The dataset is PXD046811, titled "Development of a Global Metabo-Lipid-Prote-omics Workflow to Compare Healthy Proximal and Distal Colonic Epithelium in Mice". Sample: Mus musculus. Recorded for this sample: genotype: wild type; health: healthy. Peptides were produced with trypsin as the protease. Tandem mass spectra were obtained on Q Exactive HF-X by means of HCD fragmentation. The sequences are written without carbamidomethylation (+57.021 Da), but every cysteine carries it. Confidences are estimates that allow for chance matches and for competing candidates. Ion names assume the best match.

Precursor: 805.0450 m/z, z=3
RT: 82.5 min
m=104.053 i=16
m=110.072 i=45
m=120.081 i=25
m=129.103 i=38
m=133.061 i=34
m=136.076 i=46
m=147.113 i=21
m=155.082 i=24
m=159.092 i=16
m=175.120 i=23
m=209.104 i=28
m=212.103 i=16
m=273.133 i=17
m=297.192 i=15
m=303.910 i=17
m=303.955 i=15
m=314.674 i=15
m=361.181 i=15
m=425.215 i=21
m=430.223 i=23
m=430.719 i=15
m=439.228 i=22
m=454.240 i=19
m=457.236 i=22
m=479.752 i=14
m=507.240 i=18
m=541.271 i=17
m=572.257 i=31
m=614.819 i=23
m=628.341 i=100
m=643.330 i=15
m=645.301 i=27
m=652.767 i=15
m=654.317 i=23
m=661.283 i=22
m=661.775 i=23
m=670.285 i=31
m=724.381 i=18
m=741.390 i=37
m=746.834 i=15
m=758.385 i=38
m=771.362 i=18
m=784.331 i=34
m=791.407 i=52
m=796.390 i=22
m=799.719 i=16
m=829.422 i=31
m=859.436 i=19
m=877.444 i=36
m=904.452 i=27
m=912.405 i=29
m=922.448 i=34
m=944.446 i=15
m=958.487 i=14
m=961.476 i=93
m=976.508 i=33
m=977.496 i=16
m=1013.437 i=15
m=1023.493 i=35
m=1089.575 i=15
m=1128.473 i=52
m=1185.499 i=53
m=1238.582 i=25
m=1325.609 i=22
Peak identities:
133.061: y_1
454.240: y_4
541.271: y_5
741.390: y_7
904.452: y_8
961.476: y_9
614.819: y_12²⁺
643.330: y_13²⁺
457.236: b_3
572.257: b_4
784.331: b_6
912.405: b_7
1013.437: b_8
1128.473: b_9
1185.499: b_10
670.285: b_12²⁺
944.446: y_9-NH3
661.283: b_12-H2O²⁺
661.775: b_12-NH3²⁺
746.834: b_14-NH3²⁺
273.133: a_2
155.082: internal GP
212.103: internal GPG
425.215: internal LSSH
110.072: imm(H)
136.076: imm(Y)
159.092: imm(W)
Best hit: NWRDPDQTDGPGLGYLSSHIAN (prob. 99%)
Modifications: none
Monoisotopic mass: 2412.1095 Da
Bond coverage: 14 of 21
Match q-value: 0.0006
Protein match: Gelsolin (Gsn, P13020)
Specificity: one end was not made by the enzyme